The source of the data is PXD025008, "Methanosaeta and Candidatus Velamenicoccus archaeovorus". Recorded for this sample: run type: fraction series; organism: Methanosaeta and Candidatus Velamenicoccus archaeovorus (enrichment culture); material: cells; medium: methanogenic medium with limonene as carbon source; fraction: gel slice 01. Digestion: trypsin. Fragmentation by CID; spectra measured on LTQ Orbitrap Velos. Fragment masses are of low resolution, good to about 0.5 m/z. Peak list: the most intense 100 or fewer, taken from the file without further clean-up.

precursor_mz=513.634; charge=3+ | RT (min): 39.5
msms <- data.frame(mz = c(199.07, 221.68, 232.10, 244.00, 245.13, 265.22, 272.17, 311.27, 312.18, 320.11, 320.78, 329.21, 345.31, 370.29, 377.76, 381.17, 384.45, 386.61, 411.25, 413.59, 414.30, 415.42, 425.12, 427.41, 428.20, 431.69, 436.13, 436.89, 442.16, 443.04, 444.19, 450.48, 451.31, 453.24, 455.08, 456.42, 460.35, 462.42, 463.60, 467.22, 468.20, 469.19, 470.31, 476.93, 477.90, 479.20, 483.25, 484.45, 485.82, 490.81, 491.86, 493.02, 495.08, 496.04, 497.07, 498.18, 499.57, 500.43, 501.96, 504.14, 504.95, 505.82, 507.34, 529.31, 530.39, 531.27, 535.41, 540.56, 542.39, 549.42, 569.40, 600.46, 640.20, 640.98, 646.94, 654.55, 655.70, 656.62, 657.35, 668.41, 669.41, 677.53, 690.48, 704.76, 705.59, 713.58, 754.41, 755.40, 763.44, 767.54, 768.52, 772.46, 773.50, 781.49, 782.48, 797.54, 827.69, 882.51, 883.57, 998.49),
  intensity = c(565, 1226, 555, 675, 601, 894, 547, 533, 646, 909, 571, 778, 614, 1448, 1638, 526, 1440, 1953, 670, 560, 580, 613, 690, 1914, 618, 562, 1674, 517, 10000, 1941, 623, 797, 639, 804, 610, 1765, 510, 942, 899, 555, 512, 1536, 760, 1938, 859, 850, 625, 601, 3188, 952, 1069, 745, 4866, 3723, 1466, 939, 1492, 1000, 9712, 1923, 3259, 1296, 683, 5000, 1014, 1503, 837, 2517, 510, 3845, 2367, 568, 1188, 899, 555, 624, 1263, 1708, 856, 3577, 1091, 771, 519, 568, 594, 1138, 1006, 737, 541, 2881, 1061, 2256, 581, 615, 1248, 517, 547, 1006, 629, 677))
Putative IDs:
  IDKVIVVDQSPIGR: 99%
Share of listed intensity explained: 36%
Measured neutral mass: 1537.880 Da
Residues the ladder does not order: D2-V4, G13-R14
Peak assignments: 221.68: y4++ | 232.10: y2 | 265.22: y5++ | 345.31: y3 | 384.45: b7++ | 442.16: y4 or b8++ | 456.42: b4 | 485.82: y9++ | 529.31: y5 | 530.39: y5 isotope | 542.39: y10++ | 549.42: b10++ | 569.40: b5 | 654.55: b12++ | 657.35: y6 | 668.41: b6 | 669.41: b6 isotope | 713.58: y13++ | 754.41: y7-H2O | 767.54: b7 | 768.52: b7 isotope | 772.46: y7 | 773.50: y7 isotope | 882.51: b8 | 883.57: b8 isotope